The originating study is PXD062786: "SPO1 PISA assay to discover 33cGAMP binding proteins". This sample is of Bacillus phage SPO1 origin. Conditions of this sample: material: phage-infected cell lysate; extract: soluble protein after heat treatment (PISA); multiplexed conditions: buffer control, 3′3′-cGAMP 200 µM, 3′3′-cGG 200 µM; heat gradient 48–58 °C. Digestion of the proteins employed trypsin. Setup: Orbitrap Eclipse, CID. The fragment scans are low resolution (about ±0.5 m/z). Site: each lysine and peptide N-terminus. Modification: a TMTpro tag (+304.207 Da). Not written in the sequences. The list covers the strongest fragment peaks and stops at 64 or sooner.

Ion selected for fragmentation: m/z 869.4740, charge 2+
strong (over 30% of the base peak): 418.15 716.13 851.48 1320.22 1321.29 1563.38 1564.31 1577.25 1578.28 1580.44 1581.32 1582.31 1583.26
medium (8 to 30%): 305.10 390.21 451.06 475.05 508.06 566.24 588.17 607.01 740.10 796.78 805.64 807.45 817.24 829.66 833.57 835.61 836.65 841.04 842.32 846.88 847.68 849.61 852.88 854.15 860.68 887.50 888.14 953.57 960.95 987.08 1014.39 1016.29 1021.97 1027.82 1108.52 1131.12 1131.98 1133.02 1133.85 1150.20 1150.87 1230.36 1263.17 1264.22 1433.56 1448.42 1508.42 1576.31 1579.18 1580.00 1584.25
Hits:
1. IGLQTANEVFADR	firm
Modified residues: only the fixed ones | Elemental formula: C70[13C]7H125N19[15N]2O24 | Monoisotopic mass: 1736.9382 Da | Error: -2.7 ppm | Matched intensity: 37% | Bonds covered: 10 of 12 | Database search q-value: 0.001
Peaks accounted for: 508.06 -> y4; 607.01 -> y5; 1150.20 -> y10; 1263.17 -> y11; 1320.22 -> y12; 418.15 -> b1; 475.05 -> b2; 588.17 -> b3; 716.13 -> b4; 817.24 -> b5; 888.14 -> b6; 1230.36 -> b9; 1448.42 -> b11; 1563.38 -> b12; 390.21 -> a1; 1264.22 -> y11 M+1; 1321.29 -> y12 M+1; 1564.31 -> b12 M+1